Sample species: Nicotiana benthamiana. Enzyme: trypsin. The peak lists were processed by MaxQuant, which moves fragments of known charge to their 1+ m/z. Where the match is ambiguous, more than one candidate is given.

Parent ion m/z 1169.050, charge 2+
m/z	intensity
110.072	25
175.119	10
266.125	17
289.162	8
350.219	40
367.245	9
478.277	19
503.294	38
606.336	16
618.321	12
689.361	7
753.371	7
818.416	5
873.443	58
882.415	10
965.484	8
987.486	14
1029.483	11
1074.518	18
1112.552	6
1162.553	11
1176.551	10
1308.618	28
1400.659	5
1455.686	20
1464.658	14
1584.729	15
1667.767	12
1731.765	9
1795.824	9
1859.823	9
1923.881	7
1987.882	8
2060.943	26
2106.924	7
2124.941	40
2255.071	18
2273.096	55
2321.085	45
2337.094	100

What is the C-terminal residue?
Arginine [R].

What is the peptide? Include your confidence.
{"VLHQQM(+15.99)EFFSSNPSADTLNR": "confident, 99%"}

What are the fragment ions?
2337.094 -> prec; 873.443 -> y8; 2124.941 -> y18; 350.219 -> b3; 503.294 -> y4; 1308.618 -> y12; 2060.943 -> y18-CH4SO; 110.072 -> immonium H; 1455.686 -> y13; 478.277 -> b4; 1074.518 -> y10; 266.125 -> int. HQ; 606.336 -> b5; 1584.729 -> y14; 1464.658 -> b12; 987.486 -> y9; 1667.767 -> y15-CH4SO; 618.321 -> y5; 1029.483 -> b8; 1176.551 -> b9; 882.415 -> b7; 175.119 -> y1; 1859.823 -> y16; 1795.824 -> y16-CH4SO; 1731.765 -> y15; 1987.882 -> y17; 289.162 -> y2; 965.484 -> b8-CH4SO; 753.371 -> b6; 689.361 -> y6; 2106.924 -> y18-H2O; 1923.881 -> y17-CH4SO; 1112.552 -> b9-CH4SO; 1400.659 -> b12-CH4SO; 818.416 -> b7-CH4SO

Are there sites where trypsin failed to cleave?
None.

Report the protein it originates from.
Vesicle-associated membrane protein 714 isoform X1 (LOC104237012, A0A1U7XR09, Nicotiana sylvestris), residues 110 to 129; it is shared, with other genes numbering 2.